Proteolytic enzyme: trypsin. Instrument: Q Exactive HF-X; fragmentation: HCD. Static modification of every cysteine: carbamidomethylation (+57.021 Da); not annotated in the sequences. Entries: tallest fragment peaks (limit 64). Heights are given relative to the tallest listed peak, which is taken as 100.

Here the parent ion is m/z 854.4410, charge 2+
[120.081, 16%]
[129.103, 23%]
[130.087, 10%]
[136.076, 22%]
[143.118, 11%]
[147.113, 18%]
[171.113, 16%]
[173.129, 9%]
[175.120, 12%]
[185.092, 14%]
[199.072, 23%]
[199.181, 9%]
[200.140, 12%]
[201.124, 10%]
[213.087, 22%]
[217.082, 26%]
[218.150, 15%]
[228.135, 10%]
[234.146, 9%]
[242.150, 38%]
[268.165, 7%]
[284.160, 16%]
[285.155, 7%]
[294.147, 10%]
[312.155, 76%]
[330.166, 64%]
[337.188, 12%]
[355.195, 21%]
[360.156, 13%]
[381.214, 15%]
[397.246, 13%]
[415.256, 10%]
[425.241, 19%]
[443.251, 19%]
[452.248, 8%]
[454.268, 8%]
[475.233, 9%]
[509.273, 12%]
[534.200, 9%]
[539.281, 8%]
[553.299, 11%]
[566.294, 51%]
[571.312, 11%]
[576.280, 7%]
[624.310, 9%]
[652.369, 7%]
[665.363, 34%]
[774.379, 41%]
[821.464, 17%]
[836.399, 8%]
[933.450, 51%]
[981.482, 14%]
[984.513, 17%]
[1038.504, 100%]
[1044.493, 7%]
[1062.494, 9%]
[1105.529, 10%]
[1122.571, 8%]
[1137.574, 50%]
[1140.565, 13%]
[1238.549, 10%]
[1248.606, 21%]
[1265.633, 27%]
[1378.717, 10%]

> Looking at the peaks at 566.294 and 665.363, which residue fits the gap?
The gap equals 99.069 and corresponds to valine (V), which has a residue mass of 99.068.

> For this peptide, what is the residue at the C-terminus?
Lysine, i.e. K.

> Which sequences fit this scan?
  ESIIQVGCGVVGGAYAK [99%]

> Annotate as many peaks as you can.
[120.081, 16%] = none
[129.103, 23%] = y(1)-H2O
[130.087, 10%] = y(1)-NH3
[136.076, 22%] = imm Y
[143.118, 11%] = none
[147.113, 18%] = y(1)
[171.113, 16%] = none
[173.129, 9%] = none
[175.120, 12%] = none
[185.092, 14%] = none
[199.072, 23%] = b(2)-H2O
[199.181, 9%] = none
[200.140, 12%] = y(2)-H2O
[201.124, 10%] = y(2)-NH3
[213.087, 22%] = none
[217.082, 26%] = b(2)
[218.150, 15%] = y(2)
[228.135, 10%] = int. QV
[234.146, 9%] = none
[242.150, 38%] = int. IQ
[268.165, 7%] = none
[284.160, 16%] = none
[285.155, 7%] = int. QVG
[294.147, 10%] = none
[312.155, 76%] = b(3)-H2O
[330.166, 64%] = b(3)
[337.188, 12%] = none
[355.195, 21%] = none
[360.156, 13%] = none
[381.214, 15%] = y(3)
[397.246, 13%] = none
[415.256, 10%] = a(4)
[425.241, 19%] = b(4)-H2O
[443.251, 19%] = b(4)
[452.248, 8%] = y(4)
[454.268, 8%] = none
[475.233, 9%] = none
[509.273, 12%] = y(5)
[534.200, 9%] = none
[539.281, 8%] = none
[553.299, 11%] = b(5)-H2O
[566.294, 51%] = y(6)
[571.312, 11%] = b(5)
[576.280, 7%] = none
[624.310, 9%] = none
[652.369, 7%] = b(6)-H2O
[665.363, 34%] = y(7)
[774.379, 41%] = none
[821.464, 17%] = none
[836.399, 8%] = none
[933.450, 51%] = none
[981.482, 14%] = y(10)
[984.513, 17%] = none
[1038.504, 100%] = y(11)
[1044.493, 7%] = none
[1062.494, 9%] = none
[1105.529, 10%] = none
[1122.571, 8%] = none
[1137.574, 50%] = y(12)
[1140.565, 13%] = none
[1238.549, 10%] = none
[1248.606, 21%] = y(13)-NH3
[1265.633, 27%] = y(13)
[1378.717, 10%] = y(14)

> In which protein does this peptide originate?
GDP-mannose 6-dehydrogenase (ALGD1, D7G3J5), residues 18 to 34 (shared; other genes: 1).

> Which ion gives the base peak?
Peak m/z 1038.504 -> y(11): the last 11 residues (GCGVVGGAYAK), charge 1+.